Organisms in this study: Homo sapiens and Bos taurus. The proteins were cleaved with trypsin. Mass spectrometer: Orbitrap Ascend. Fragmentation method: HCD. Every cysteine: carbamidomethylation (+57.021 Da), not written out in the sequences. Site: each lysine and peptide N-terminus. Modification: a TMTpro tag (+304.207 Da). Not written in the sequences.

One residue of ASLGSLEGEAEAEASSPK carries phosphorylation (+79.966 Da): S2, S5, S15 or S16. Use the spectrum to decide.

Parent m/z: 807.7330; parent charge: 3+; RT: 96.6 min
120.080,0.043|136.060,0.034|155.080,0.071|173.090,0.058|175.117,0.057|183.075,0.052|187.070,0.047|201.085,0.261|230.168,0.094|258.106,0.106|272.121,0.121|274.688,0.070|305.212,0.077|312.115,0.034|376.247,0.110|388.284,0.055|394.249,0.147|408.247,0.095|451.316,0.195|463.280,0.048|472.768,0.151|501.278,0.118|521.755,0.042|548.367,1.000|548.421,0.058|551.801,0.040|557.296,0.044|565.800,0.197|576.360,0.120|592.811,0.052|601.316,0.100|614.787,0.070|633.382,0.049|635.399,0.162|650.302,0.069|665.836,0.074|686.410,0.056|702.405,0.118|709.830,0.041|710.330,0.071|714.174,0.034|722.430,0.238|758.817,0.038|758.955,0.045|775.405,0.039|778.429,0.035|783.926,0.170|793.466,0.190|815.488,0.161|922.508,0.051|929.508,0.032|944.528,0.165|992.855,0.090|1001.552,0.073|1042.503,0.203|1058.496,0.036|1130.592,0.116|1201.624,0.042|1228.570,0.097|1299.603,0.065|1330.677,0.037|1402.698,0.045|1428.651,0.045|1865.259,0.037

S5 accounts for b2+ at 463.280, b3+ at 576.360 and b4+ at 633.382, which S2 cannot do. Putting the modification on S5 matches y4+ at 722.430, y5+ at 793.466 and b7+ at 1042.503; putting it on S15 does not. With the modification on S5 there is a fit to y4+ at 722.430, y5+ at 793.466 and b7+ at 1042.503; with it on S16 there is not. Result: site S5, ASLGS(ph)LEGEAEAEASSPK.

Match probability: 99%
Assigned peaks:
173.09: int. EA-CO
183.08: int. EA-H2O
187.07: int. EG
201.09: int. EA
258.11: int. GEA
272.12: int. AEA
274.69: y2++
305.21: intact tag
376.25: b1+
451.32: y1+
463.28: b2+
548.37: y2+
576.36: b3+
633.38: b4+
635.40: y3+
702.41: b5-H3PO4+
722.43: y4+
793.47: y5+
815.49: b6-H3PO4+
922.51: y6+
944.53: b7-H3PO4+
1001.55: b8-H3PO4+
1042.50: b7+
1130.59: b9-H3PO4+
1201.62: b10-H3PO4+
1228.57: b9+
1299.60: b10+
1330.68: b11-H3PO4+
1428.65: b11+